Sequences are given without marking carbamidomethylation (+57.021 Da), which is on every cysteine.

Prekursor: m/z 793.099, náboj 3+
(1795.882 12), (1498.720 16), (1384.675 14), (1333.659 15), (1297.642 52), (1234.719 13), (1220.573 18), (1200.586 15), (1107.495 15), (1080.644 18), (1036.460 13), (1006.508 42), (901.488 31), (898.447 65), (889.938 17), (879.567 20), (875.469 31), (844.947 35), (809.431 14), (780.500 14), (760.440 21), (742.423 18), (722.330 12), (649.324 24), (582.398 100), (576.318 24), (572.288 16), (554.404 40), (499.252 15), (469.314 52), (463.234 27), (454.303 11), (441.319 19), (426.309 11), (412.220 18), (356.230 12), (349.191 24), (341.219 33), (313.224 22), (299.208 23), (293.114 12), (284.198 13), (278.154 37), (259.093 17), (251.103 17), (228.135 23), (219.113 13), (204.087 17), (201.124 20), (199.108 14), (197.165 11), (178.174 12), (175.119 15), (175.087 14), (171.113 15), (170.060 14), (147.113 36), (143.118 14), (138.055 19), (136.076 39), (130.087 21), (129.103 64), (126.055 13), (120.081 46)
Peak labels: y1 +K = 147.113, y2 +M = 278.154, y3 +A = 349.191, y4 +N = 463.234, y5 +L = 576.318, y7 +AI = 760.440, y8 +D = 875.469, y9 +M = 1006.508, y10(2+) +H = 572.288, y11 +G = 1200.586, y12 +P = 1297.642, y12(2+) = 649.324, y13 +S = 1384.675, y14 +N = 1498.720, y17 +PTV = 1795.882, y17(2+) = 898.447, b3 +KGI = 299.208, b4 +G = 356.230, b5 +L = 469.314, b6 +I = 582.398, b8 +PT = 780.500, b9 +V = 879.567, b11 +NS = 1080.644, b13 +PG = 1234.719, b16(2+) +HMD = 809.431, b17(2+) +A = 844.947, b18(2+) +I = 901.488, y1-18 = 129.103, y1-17 = 130.087, y17-17(2+) = 889.938, a5 = 441.319, a6 = 554.404, internal GI-28 = 143.118, internal GI = 171.113, internal PT = 199.108, internal TV = 201.124, internal LN = 228.135, internal IGL = 284.198, internal ILN = 341.219, internal PTVN = 412.220, internal PTVNS = 499.252
Peptide call: KGIGLIPTVNSPGHMDAILNAMK, probability 99%
Modifications: none
Calculated mass: 2376.2658 Da
Matched intensity: 74%
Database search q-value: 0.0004
Neutral mass: 2376.275 Da
Termini: one end was not made by the enzyme
Order taken from the database: K1-I3, P7-T8

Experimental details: Proteolytic enzyme: trypsin. Precursors were fragmented using HCD; instrument: Orbitrap Fusion Lumos.